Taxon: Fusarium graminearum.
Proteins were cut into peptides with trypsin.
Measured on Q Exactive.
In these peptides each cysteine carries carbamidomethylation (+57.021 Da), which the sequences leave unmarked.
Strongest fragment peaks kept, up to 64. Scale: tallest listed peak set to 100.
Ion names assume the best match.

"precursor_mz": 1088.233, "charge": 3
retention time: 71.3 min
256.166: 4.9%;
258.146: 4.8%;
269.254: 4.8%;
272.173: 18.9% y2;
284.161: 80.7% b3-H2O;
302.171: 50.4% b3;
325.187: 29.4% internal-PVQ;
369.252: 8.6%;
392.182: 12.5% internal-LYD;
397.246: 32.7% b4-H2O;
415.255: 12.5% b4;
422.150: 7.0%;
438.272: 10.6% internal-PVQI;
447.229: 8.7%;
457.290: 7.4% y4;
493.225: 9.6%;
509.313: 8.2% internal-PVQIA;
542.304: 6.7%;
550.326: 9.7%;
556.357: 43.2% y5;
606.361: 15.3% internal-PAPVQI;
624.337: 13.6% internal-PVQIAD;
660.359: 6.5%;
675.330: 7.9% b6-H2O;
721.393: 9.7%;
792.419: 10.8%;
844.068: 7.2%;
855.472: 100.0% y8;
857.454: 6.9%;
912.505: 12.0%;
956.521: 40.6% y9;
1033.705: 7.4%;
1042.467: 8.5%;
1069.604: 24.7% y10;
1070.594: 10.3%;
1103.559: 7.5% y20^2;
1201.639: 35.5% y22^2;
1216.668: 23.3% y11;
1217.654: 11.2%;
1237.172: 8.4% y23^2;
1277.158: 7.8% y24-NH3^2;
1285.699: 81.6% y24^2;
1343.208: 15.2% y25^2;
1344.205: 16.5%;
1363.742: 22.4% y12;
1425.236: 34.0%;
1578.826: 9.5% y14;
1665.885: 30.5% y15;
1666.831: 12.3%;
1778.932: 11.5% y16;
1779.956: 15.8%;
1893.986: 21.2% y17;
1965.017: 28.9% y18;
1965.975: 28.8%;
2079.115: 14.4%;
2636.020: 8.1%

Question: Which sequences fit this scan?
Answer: SLTLYDPAPVQIADLSSQFFLTPSDVGKPR
Conf.: 0.99
Close rivals: -